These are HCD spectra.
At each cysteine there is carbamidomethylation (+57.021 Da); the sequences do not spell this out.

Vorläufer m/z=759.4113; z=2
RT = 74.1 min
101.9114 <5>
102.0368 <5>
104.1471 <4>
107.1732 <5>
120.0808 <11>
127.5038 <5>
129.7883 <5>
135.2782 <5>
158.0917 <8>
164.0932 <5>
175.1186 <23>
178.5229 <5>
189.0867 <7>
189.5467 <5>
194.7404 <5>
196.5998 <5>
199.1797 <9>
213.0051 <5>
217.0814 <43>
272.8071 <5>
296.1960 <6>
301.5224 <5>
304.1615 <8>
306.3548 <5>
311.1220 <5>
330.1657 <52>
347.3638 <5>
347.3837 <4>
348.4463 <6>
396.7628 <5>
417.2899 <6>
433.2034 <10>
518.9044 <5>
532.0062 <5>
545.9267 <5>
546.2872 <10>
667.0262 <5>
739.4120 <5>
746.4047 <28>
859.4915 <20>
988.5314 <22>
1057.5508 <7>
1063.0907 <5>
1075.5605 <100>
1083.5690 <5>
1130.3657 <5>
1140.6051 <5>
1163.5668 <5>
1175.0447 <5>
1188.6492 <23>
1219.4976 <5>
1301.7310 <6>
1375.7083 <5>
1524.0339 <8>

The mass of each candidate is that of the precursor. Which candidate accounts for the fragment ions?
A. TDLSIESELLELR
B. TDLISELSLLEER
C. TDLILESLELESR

B

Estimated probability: 99%
Peak labels: y1+ 175.1186, y2+ 304.1615, y3+ 433.2034, y4+ 546.2872, y6+ 746.4047, y7+ 859.4915, y8+ 988.5314, y9+ 1075.5605, y10+ 1188.6492, y11+ 1301.7310, b2+ 217.0814, b3+ 330.1657, y1-NH3+ 158.0917, y9-H2O+ 1057.5508, a2+ 189.0867